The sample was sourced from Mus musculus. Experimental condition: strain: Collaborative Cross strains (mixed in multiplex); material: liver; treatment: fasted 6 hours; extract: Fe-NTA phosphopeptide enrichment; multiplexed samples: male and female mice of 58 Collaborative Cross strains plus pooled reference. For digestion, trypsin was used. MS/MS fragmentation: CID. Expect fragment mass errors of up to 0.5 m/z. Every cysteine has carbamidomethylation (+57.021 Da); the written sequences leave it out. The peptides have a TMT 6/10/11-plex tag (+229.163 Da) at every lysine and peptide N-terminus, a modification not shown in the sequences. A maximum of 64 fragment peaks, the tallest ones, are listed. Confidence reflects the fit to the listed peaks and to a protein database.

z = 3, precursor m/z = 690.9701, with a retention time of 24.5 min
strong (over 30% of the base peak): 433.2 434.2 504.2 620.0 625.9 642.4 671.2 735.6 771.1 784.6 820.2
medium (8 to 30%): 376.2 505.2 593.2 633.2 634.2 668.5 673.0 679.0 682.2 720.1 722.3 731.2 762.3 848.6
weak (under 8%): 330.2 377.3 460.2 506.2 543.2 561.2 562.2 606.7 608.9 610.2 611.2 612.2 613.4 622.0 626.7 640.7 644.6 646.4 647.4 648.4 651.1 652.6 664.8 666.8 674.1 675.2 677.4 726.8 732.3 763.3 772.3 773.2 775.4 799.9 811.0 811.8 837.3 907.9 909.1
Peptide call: ETTVAS(+79.97)DS(+79.97)EEEAGK
Probability correct: 75%
Alternative assignments: ETT(+79.97)VAS(+79.97)DSEEEAGK, 5%; ETT(+79.97)VASDS(+79.97)EEEAGK, 5%
Localization is not certain.
Protein: Protein IWS1 homolog (Iws1, Q8C1D8)
Location: 379-392
Precursor neutral mass: 2069.888 Da
Annotated peaks under the best match:
y1 376.2
y1 M+1 377.3
y2 433.2
y2 M+1 434.2
b2 460.2
y3 504.2
b3-H2O 543.2
b3 561.2
y4 633.2
y9^2 or b10-H3PO4^2 671.2
b10^2 720.1
b5 731.2
y5 762.3
y5 M+1 763.3
b11^2 784.6
b12^2 820.2